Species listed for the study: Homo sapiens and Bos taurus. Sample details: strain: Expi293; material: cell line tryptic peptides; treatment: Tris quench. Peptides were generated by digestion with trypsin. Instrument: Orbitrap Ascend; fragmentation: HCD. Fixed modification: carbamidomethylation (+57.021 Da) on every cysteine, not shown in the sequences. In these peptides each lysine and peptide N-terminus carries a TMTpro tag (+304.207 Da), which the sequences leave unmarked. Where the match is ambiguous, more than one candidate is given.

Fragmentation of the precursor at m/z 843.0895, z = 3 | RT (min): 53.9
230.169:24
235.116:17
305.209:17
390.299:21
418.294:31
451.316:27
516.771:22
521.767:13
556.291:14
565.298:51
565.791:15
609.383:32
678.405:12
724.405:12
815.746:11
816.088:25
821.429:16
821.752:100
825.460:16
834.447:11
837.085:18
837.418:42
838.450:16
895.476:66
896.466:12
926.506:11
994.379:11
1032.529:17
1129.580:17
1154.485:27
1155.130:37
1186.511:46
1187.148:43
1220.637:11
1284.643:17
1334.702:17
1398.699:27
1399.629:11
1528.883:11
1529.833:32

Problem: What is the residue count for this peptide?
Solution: It has 17 residues.

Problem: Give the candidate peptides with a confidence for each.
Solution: IM(ox)LFTNEDNPHGNDSAK
Match probability: 99%

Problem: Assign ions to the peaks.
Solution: PH internal 235.12 | intact tag 305.21 | a1 390.30 | b1 418.29 | y1 451.32 | y7 2+ 516.77 | y8-H2O 2+ 556.29 | y8 2+ 565.30 | y3 609.38 | b3 678.41 | y4 724.41 | y5-NH3 821.43 | prec-CH4SO 3+ 821.75 | prec-H2O 3+ 837.09 | prec-NH3 3+ 837.42 | y5 838.45 | y6 895.48 | y7 1032.53 | y8 1129.58 | b8-CH4SO 1220.64 | b8 1284.64 | b9 1398.70